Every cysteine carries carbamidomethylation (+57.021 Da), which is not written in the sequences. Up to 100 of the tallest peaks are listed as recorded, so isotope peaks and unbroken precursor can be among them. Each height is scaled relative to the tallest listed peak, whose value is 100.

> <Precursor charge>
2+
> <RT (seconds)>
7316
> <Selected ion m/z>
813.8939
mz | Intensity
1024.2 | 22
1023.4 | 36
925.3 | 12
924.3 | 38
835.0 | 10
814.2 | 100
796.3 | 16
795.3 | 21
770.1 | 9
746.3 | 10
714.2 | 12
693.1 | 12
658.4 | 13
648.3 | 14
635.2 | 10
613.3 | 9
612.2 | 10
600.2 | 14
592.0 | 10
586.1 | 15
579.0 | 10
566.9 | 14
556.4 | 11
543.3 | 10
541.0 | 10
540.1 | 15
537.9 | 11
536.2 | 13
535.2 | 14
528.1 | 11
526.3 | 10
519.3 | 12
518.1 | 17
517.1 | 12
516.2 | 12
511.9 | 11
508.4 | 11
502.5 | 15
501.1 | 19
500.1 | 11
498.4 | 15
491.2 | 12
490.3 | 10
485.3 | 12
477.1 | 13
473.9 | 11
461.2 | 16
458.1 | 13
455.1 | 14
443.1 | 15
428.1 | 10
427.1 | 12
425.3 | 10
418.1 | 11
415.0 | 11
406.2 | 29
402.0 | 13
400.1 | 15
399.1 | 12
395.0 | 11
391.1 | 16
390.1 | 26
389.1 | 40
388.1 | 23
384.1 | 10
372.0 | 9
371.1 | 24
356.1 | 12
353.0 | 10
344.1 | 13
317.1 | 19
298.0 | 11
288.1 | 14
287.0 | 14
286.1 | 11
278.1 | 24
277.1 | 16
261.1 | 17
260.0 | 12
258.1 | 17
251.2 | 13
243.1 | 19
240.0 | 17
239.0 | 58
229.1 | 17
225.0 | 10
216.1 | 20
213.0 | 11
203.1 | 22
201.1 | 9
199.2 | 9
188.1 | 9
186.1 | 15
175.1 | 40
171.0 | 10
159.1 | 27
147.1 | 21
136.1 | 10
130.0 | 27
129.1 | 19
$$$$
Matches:
1. MANTWVEFLEQMK | very high
Modified residues: none
Formula: C73H111N17O21S2
Calculated mass: 1625.7582 Da
Matched intensity: 28%
Protein match: Uncharacterized protein ORF126 (ORF126, F1D1E9)
Location: 169-181
Observed mass: 1625.773 Da
Fragment ions:
ion	m/z
y1-H2O	129.1
y1	147.1
immonium W	159.1
a2	175.1
b2	203.1
y2-NH3	261.1
y2	278.1
b3	317.1
y3-H2O	388.1
y3-NH3 or y6-H2O++	389.1
b4-H2O	400.1
y3	406.2
b4	418.1
y4	535.2
y5	648.3
y6	795.3
y7	924.3
y7 isotope	925.3
y8	1023.4
y8 isotope	1024.2

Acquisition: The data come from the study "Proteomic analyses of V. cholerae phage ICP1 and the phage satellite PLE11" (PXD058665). Organisms in this study: Vibrio cholerae O1 biovar El Tor str. N16961 and Vibrio phage ICP1_2006_E. The sample: strain: ICP1_2006_Dha_E deltaCRISPR deltacas2-3; material: purified ICP1 virions; genotype: PLE-negative host; treatment: infection with ICP1_2006_Dha_E deltaCRISPR deltacas2-3 at MOI 2.5. Proteins were subjected to digestion with trypsin. Note that the data were acquired on Orbitrap Fusion Lumos with HCD fragmentation. Fragment m/z values are accurate only to about 0.5.